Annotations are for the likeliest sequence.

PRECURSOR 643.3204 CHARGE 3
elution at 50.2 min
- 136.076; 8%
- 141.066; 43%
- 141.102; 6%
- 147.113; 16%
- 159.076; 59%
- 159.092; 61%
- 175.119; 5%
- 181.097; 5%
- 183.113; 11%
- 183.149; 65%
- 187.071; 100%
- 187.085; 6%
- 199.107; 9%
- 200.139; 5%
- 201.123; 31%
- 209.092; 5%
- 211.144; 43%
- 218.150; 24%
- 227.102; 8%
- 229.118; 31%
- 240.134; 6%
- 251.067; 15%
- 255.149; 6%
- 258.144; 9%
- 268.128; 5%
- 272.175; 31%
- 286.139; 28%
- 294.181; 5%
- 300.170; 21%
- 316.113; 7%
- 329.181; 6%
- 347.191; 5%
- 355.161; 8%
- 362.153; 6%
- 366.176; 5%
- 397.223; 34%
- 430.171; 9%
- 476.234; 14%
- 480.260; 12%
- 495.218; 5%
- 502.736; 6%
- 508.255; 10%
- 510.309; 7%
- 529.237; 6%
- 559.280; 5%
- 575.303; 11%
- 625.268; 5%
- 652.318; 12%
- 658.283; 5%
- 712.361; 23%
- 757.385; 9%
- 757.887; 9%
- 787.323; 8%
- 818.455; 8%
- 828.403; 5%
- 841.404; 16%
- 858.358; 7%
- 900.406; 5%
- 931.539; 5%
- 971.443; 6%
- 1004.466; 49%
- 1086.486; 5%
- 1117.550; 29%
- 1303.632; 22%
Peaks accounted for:
147.11,y1
218.15,y2
347.19,y3
476.23,y4
575.30,y5
712.36,y6
841.40,y7
1004.47,y8
502.74,y8^2
1117.55,y9
559.28,y9^2
1303.63,y10
652.32,y10^2
757.39,y12^2
187.07,b2
286.14,b3
200.14,y2-H2O
201.12,y2-NH3
329.18,y3-H2O
268.13,b3-H2O
159.08,a2
258.14,a3
183.15,internal PL-CO
199.11,internal EP-CO
209.09,internal EP-H2O
211.14,internal PL
227.10,internal EP
229.12,internal EV
272.18,internal LW-CO
300.17,internal LW
366.18,internal EHV
397.22,internal PLW
430.17,internal YEH
495.22,internal EHVE
510.31,internal PLWI
529.24,internal YEHV
136.08,immonium Y
159.09,immonium W
757.89,y12^2 M+1
Match: GEVEPLWIYEHVEEAK
Confidence in the match: confident
Modifications: none
Monoisotopic mass: 1926.9363 Da
Error: +1.6 ppm
Matched intensity: 80%
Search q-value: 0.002
Precursor neutral mass: 1926.939 Da
Residues the ladder does not order: G1-E2, P5-L6

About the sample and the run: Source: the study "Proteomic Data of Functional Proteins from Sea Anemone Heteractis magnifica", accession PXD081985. Proteins of the sea anemone Heteractis magnifica tentacle and column were profiled by integrating transcriptome and shotgun proteomics to catalogue venom and functional protein families. This deposit holds tissue proteome runs; the tissues were compared descriptively. Experimental condition: organism: Heteractis magnifica; material: tentacle tissue. Proteolysis: trypsin. Instrument used: Q Exactive. Fragmentation used: HCD.